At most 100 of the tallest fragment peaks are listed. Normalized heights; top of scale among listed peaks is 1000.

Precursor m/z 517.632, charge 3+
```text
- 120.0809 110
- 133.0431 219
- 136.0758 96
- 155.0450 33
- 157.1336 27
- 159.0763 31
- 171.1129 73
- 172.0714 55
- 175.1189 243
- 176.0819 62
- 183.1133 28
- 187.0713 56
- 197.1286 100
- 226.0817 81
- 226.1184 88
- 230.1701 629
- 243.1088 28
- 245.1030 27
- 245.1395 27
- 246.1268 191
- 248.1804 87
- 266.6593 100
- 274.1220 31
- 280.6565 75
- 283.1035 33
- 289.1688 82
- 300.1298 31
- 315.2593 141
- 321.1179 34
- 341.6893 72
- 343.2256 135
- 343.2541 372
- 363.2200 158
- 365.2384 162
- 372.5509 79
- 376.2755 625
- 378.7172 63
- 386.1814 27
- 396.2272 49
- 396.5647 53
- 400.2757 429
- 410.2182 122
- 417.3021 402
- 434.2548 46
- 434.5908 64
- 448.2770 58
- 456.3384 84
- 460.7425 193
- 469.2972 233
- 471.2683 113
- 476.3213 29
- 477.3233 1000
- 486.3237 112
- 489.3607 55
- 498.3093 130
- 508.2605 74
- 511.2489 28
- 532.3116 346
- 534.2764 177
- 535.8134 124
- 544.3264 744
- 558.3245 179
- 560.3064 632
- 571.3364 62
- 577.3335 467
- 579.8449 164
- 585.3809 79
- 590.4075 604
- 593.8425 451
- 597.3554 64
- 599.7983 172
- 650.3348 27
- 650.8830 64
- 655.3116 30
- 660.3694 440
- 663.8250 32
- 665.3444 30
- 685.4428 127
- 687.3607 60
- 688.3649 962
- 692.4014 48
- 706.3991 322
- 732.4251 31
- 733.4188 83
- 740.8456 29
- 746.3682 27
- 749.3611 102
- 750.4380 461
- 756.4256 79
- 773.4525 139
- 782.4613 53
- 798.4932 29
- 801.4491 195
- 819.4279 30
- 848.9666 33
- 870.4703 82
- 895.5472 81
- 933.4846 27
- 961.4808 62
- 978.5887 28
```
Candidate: [+229.1629]-LGC[+57.0215]QIC[+57.0215]LTK[+229.1629] (0.99)
Chemical formula: C61[13C]8H121N15[15N]2O18S2
Intensity explained: 47%
Backbone bonds with an ion: 8 of 8
Protein match: Adrenodoxin, mitochondrial (FDX1, P10109)
Position in protein: 150-158
Protein's organism: Homo sapiens
Matched peaks:
376.2755	y1 +K[+229.1629]
477.3233	y2 +T
590.4075	y3 +L
750.4380	y4 +C[+57.0215]
343.2541	b1 +[+229.1629]-L
400.2757	b2 +G
560.3064	b3 +C[+57.0215]
688.3649	b4 +Q
801.4491	b5 +I
961.4808	b6 +C[+57.0215]
732.4251	y4-H2O
733.4188	y4-NH3
315.2593	a1
532.3116	a3
660.3694	a4
773.4525	a5
933.4846	a6
133.0431	immonium C(cam)
230.1701	tag ion

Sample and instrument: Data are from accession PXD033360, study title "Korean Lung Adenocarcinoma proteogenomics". Species of origin: Homo sapiens. Sample details: material: lung tissue; clinical group: never-smoker lung adenocarcinoma without EGFR or ALK alteration; extract: tryptic peptides, high-pH reversed-phase fraction, global proteome; fraction: 21. The proteins underwent trypsin digestion. Peptides were fragmented with HCD and the spectra were recorded on Q Exactive.